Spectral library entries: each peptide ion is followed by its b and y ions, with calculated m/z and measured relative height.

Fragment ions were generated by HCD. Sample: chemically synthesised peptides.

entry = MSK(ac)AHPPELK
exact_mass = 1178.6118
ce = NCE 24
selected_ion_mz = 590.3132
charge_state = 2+
147.113: 250 (y1)
219.080: 40 (b2)
260.197: 430 (y2)
389.185: 80 (b3)
460.222: 120 (b4)
460.718: 20 (b8++)
481.277: 210 (y8++)
486.292: 70 (y4)
517.260: 50 (b9++)
524.793: 210 (y9++)
583.345: 1000 (y5)
597.281: 660 (b5)
694.334: 20 (b6)
720.404: 210 (y6)
791.441: 170 (y7)
920.429: 510 (b8)
961.547: 70 (y8)
1033.514: 310 (b9)
1048.579: 80 (y9)

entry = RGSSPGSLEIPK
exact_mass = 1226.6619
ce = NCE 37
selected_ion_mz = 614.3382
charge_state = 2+
147.113: 170 (y1)
244.166: 860 (y2)
301.162: 20 (b3)
315.154: 30 (b7++)
357.250: 40 (y3)
371.696: 20 (b8++)
388.194: 30 (b4)
436.217: 20 (b9++)
542.268: 30 (b6)
629.300: 150 (b7)
742.384: 140 (b8)
871.427: 1000 (b9)
984.511: 170 (b10)

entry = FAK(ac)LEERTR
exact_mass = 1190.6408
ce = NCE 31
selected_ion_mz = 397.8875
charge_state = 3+
175.119: 50 (y1)
216.638: 50 (y3++)
219.113: 30 (b2)
276.167: 30 (y2)
281.159: 110 (y4++)
345.680: 50 (y5++)
389.218: 40 (b3)
402.222: 210 (y6++)
432.268: 20 (y3)
487.275: 570 (y7++)
522.793: 1000 (y8++)
561.310: 20 (y4)
690.353: 10 (y5)
803.437: 20 (y6)

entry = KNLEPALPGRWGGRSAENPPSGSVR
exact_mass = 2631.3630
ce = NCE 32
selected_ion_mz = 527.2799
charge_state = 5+
175.119: 94 (y1)
243.145: 42 (b2)
274.187: 21 (y2)
291.666: 21 (b5++)
301.666: 94 (y6++)
350.193: 302 (y7++)
356.229: 42 (b3)
361.219: 31 (y3)
418.241: 177 (y4)
485.272: 125 (b4)
505.273: 458 (y5)
582.325: 10 (b5)
602.326: 542 (y6)
607.324: 229 (b17+++)
622.982: 531 (y18+++)
645.338: 1000 (b18+++)
653.362: 156 (b6)
660.677: 52 (y19+++)
684.356: 31 (y20+++)
699.378: 31 (y7)
716.707: 42 (y21+++)
766.446: 10 (b7)

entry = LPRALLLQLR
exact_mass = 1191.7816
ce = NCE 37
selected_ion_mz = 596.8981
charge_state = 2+
175.119: 1000 (y1)
211.144: 111 (b2)
288.203: 111 (y2)
367.245: 222 (b3)
389.271: 56 (b7++)
416.262: 111 (y3)
453.300: 56 (b8++)
491.830: 278 (y8++)
529.346: 278 (y4)
540.356: 500 (y9++)
551.366: 222 (b5)
642.430: 333 (y5)
664.450: 500 (b6)
755.514: 333 (y6)
777.535: 556 (b7)
826.551: 944 (y7)
905.593: 611 (b8)
1018.677: 167 (b9)

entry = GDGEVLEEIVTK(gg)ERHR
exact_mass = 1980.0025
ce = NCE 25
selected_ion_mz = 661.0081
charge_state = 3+
173.056: 60 (b2)
175.119: 20 (y1)
230.077: 50 (b3)
359.120: 120 (b4)
458.188: 70 (b5)
470.757: 30 (y6++)
520.291: 40 (y7++)
571.272: 40 (b6)
576.833: 50 (y8++)
641.355: 130 (y9++)
705.876: 460 (y10++)
762.418: 1000 (y11++)
811.952: 610 (y12++)
876.474: 60 (y13++)
904.984: 230 (y14++)

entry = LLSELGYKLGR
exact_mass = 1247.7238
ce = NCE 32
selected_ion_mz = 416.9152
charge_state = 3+
175.119: 70 (y1)
227.175: 130 (b2)
232.140: 130 (y2)
237.163: 30 (y4++)
318.695: 60 (y5++)
345.224: 270 (y3)
347.206: 220 (y6++)
403.748: 570 (y7++)
468.269: 110 (y8++)
473.319: 340 (y4)
511.785: 600 (y9++)
568.327: 120 (y10++)
636.383: 240 (y5)
693.404: 1000 (y6)
806.488: 460 (y7)
935.531: 80 (y8)
1022.563: 60 (y9)

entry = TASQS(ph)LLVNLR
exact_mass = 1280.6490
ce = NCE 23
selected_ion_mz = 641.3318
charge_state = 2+
173.092: 160 (b2)
175.119: 140 (y1)
260.124: 70 (b3)
288.203: 170 (y2)
402.246: 500 (y3)
501.314: 580 (y4)
511.773: 180 (y8++)
555.289: 1000 (y9++)
614.398: 450 (y5)
727.482: 120 (y6)
781.349: 150 (b7)
880.418: 100 (b8)
894.481: 270 (y7)
1022.539: 110 (y8)
1109.571: 160 (y9)

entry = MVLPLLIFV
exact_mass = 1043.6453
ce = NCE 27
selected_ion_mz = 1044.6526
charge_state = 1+
231.116: 60 (b2)
265.155: 40 (y2)
344.200: 110 (b3)
441.253: 90 (b4)
554.337: 380 (b5)
667.421: 1000 (b6)
701.460: 440 (y6)
780.505: 450 (b7)
927.574: 120 (b8)

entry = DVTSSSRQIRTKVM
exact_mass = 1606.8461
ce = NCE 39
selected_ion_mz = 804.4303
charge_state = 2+
150.058: 87 (y1)
215.103: 826 (b2)
249.127: 130 (y2)
316.150: 261 (b3)
377.222: 87 (y3)
478.269: 43 (y4)
559.827: 43 (y9++)
565.799: 261 (b10++)
603.343: 87 (y10++)
616.323: 87 (b11++)
634.370: 174 (y5)
646.859: 43 (y11++)
680.371: 522 (b12++)
697.383: 87 (y12++)
729.905: 261 (b13++)
733.348: 130 (b7)
746.917: 1000 (y13++)
861.406: 87 (b8)
875.513: 217 (y7)
974.490: 130 (b9)
1231.639: 87 (b11)